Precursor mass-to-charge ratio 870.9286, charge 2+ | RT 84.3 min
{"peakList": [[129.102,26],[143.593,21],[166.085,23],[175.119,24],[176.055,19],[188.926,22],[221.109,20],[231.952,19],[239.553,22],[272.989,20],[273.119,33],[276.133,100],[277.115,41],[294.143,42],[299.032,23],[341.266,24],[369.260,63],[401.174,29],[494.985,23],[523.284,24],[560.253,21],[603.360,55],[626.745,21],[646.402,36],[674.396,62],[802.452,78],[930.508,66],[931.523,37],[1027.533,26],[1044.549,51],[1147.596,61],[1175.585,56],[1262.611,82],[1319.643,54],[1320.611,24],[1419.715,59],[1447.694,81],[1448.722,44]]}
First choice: RLVSFAQQNMSGQQF
Estimated confidence: 99%
Modifications: none
Chemical formula: C75H117N23O23S
Theoretical neutral mass: 1739.8413 Da
Precursor error: +0.8 ppm
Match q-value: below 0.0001
Measured neutral mass: 1739.843 Da
Order not shown by the fragments: R1-V3, S4-F5
Ion assignments:
166.085 y1
273.119 int SGQ
276.133 y2-18
277.115 y2-17
294.143 y2
341.266 a3
369.260 b3
401.174 int SGQQ
603.360 b5
646.402 a6
674.396 b6
802.452 b7
930.508 b8
1027.533 b9-17
1044.549 b9
1147.596 a10
1175.585 b10
1262.611 b11
1319.643 b12
1419.715 a13
1447.694 b13

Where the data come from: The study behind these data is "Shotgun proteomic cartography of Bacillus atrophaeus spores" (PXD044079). Derived from Bacillus atrophaeus ATCC 9372. Experimental condition: strain: ATCC 9372; material: spores; extract: SDS-PAGE single band, trypsin digest. The proteins were cleaved with trypsin. MS instrument: Q Exactive HF.